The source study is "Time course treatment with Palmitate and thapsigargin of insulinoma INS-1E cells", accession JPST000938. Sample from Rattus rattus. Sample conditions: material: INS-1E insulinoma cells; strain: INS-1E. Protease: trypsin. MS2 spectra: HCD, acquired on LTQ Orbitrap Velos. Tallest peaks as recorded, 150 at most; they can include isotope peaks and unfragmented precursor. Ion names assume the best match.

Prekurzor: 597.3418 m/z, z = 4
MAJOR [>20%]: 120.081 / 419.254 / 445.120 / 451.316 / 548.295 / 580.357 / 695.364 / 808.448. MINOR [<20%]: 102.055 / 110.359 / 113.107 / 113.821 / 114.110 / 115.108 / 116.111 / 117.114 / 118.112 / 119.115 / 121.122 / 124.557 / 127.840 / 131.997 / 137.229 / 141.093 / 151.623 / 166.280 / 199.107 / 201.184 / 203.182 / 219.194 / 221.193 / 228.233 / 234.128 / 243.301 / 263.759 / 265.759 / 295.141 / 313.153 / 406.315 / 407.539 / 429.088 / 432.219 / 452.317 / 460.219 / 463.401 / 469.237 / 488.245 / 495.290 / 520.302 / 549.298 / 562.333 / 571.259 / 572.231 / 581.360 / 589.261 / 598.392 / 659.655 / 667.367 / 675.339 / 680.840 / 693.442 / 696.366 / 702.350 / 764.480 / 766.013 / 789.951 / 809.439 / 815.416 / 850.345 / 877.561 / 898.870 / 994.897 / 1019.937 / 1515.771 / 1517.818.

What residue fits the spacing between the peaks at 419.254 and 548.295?
The separation is 129.041, consistent with glutamate (E) at residue mass 129.043.

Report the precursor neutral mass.
Mass (neutral) 2385.338 Da, computed as (m/z − 1.00728) × 4.

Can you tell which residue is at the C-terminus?
Residue: lysine (K).

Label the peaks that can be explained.
| m/z | ion |
|---|---|
| 548.295 | b2 |
| 695.364 | b3 |
| 451.316 | y1 |
| 808.448 | b4 |
| 580.357 | y2 |
| 419.254 | b1 |
| 696.366 | b3 M+1 |
| 702.350 | internal PTNFEI |
| 589.261 | internal PTNFE |
| 764.480 | y4 |
| 121.122 | reporter ion |
| 667.367 | a3 |
| 115.108 | reporter ion |
| 693.442 | y3 |
| 809.439 | b4 M+1 |
| 549.298 | b2 M+1 |
| 113.107 | reporter ion |
| 877.561 | y5 |
| 114.110 | reporter ion |
| 520.302 | a2 |
| 313.153 | internal PTN |
| 119.115 | reporter ion |
| 117.114 | reporter ion |
| 295.141 | internal PTN-H2O |
| 116.111 | reporter ion |
| 118.112 | reporter ion |
| 460.219 | internal PTNF |
| 789.951 | y11++ |
| 102.055 | Imm-E |
| 452.317 | y1 M+1 |
| 581.360 | y2 M+1 |
| 199.107 | internal PT |

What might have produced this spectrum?
[iTRAQ8plex]-NEFIPTNFEILALEK[iTRAQ8plex] (very high)

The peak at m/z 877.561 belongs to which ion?
The signal at m/z 877.561 is annotated y5: the last 5 residues (LALEK), charge 1+.

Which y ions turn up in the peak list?
y1, y2, y3, y4, y5 and y11.

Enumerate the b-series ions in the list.
b1, b2, b3 and b4.